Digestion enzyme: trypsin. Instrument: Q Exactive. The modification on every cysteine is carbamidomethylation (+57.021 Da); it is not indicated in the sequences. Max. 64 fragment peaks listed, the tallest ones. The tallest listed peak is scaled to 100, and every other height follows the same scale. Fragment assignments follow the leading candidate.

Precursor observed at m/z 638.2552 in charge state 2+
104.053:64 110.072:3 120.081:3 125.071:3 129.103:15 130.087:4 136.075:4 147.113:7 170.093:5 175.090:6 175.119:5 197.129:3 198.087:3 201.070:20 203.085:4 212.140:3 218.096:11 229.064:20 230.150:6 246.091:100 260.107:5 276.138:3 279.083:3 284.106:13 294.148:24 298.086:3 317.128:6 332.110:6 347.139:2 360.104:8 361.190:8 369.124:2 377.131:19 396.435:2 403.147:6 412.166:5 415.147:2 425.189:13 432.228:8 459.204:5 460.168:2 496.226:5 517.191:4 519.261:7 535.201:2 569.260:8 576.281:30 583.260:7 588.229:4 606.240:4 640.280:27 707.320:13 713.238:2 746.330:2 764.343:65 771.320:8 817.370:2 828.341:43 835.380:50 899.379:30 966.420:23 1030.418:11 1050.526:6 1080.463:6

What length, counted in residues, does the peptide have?
12 residues in total.

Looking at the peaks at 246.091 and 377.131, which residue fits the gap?
With a residue mass of 131.040, methionine (M) matches the gap of 131.040.

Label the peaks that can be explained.
246.091: b2 | 764.343: y8-CH4SO | 104.053: immonium M | 835.380: y9-CH4SO | 828.341: y8 | 576.281: y6-CH4SO | 899.379: y9 | 640.280: y6 | 294.148: y2 | 966.420: y10-CH4SO | 229.064: b2-NH3 | 377.131: b3 | 129.103: y1-H2O | 425.189: y3 | 707.320: y7-CH4SO | 218.096: a2 | 1030.418: y10 | 360.104: b3-NH3 | 361.190: y3-CH4SO | 432.228: y4-CH4SO | 771.320: y7 | 519.261: y5-CH4SO | 147.113: y1 | 583.260: y5 | 230.150: y2-CH4SO | 317.128: NMA internal | 1080.463: y11-CH4SO | 175.090: MA-CO internal | 260.107: MAG internal | 496.226: y4 | 130.087: y1-NH3 | 203.085: MA internal | 276.138: y2-H2O | 279.083: MM[Oxidation] internal | 347.139: MGSA internal

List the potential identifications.
1. MNMAGMGSAMM[Oxidation]K - 0.98

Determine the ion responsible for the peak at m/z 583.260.
Identity of m/z 583.260: y5 - the last 5 residues (SAMMK), charge 1+.

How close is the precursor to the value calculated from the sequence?
The mass error is +0.7 ppm, as the calculated m/z is 638.2548.